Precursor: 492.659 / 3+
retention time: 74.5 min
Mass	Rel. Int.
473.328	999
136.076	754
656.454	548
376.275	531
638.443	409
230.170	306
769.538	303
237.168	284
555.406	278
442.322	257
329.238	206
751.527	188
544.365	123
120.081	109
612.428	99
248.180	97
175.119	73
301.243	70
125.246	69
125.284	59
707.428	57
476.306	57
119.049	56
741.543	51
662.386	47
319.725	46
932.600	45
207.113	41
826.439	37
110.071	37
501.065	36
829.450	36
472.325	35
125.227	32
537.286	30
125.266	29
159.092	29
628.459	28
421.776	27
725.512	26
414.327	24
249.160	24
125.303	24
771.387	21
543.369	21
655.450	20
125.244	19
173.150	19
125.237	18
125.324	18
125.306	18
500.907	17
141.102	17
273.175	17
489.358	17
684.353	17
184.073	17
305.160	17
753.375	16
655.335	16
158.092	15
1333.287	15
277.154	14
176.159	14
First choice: (tmt)-VILTLYAPK(tmt)
Posterior probability: 0.99
Modified residues: a TMT 6/10/11-plex tag on the N-terminus and a TMT 6/10/11-plex tag on K9
Calculated monoisotopic mass: 1474.9529 Da
Backbone bonds with an ion: 8 of 8
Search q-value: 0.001
Species: Gadus morhua
Observed mass: 1474.955 Da
Residues whose order the peaks leave open: none
Ions assigned:
136.076  immonium Y
230.170  tag ion
237.168  y2^2
249.160  int LY-28
277.154  int LY
301.243  a1
329.238  b1
376.275  y1
414.327  a2
442.322  b2
473.328  y2
544.365  y3
555.406  b3
628.459  a4
638.443  b4-18
656.454  b4
707.428  y4
741.543  a5
751.527  b5-18
769.538  b5
932.600  b6

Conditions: In terms of species, the sample is from Gadus morhua. The protein sample was treated with trypsin for digestion. Setup: Q Exactive, HCD.